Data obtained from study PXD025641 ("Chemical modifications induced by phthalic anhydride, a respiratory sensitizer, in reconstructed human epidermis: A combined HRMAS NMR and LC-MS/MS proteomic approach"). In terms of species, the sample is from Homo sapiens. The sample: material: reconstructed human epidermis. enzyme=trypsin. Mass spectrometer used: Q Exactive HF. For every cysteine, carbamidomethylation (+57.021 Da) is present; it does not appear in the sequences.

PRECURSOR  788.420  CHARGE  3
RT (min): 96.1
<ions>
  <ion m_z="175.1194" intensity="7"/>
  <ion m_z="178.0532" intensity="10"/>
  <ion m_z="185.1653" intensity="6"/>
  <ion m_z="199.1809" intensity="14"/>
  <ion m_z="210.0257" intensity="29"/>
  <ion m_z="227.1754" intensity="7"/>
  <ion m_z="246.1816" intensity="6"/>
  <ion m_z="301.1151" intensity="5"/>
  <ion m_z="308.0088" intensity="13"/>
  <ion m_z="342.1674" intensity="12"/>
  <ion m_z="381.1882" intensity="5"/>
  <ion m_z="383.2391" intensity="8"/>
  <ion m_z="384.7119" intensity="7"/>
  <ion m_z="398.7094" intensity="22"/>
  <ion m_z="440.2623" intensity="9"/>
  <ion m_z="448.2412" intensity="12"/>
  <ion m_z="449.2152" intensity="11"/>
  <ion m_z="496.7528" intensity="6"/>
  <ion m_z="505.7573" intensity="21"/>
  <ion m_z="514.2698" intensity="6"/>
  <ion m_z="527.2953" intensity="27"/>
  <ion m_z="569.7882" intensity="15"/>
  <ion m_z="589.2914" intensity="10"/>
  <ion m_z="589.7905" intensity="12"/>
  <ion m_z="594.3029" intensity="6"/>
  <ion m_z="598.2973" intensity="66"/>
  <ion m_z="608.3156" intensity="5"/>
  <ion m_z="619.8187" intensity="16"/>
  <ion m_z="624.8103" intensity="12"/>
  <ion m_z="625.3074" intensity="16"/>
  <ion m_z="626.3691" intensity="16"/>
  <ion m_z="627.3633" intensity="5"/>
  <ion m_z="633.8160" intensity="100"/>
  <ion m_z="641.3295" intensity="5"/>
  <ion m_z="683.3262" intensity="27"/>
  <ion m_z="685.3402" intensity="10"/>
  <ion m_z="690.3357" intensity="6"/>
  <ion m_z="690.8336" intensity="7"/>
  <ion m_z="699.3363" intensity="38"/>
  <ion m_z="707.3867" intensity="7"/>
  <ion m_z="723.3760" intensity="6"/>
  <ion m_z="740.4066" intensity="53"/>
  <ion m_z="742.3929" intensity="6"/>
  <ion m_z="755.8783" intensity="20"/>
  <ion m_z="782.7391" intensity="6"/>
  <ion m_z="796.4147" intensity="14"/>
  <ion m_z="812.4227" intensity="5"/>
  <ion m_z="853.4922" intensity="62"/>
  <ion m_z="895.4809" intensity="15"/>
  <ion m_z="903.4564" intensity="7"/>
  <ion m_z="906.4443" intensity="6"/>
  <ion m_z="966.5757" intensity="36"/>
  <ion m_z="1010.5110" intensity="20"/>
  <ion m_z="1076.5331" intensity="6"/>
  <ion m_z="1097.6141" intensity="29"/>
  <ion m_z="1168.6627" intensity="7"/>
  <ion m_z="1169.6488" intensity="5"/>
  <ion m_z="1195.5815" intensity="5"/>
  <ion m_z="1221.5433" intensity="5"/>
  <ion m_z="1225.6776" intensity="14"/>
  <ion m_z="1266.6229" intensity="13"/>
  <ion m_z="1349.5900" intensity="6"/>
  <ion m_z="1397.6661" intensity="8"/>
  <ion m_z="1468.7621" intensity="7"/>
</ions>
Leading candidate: EYRPHLVDQGAMLLNVSGHVK, high
Formula: C104H167N31O30S; Theoretical neutral mass: 2362.2216 Da; Explained intensity: 82%; Backbone bonds with an ion: 16 of 20; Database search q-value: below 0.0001; Protein: Protein-glutamine gamma-glutamyltransferase K (TGM1, P22735); Residues: 654-674; Observed mass: 2362.238 Da; Residues whose order the peaks leave open: E1-R3, P4-H5, V20-K21
Ions assigned: int LL-28 = 199.18, int LL = 227.18, y2 = 246.18, int DQG = 301.12, b5(2+) = 342.17, int VSGH = 381.19, y3 = 383.24, b6(2+) = 398.71, y4 = 440.26, b7(2+) = 448.24, b3 = 449.22, b8-18(2+) = 496.75, b8(2+) = 505.76, y5 = 527.30, b9(2+) = 569.79, b10-18(2+) = 589.29, b10-17(2+) = 589.79, b10(2+) = 598.30, b11-18(2+) = 624.81, b11-17(2+) = 625.31, y6 = 626.37, b11(2+) = 633.82, b5 = 683.33, b12-18(2+) = 690.34, b12-18(2+)+i = 690.83, b12(2+) = 699.34, y7-17 = 723.38, y7 = 740.41, b13(2+) = 755.88, prec-17(3+) = 782.74, b6 = 796.41, b14(2+) = 812.42, y8 = 853.49, b7 = 895.48, y9 = 966.58, b8 = 1010.51, y10 = 1097.61, y11 = 1168.66, b10 = 1195.58, y12 = 1225.68, b11 = 1266.62, b12 = 1397.67, y14 = 1468.76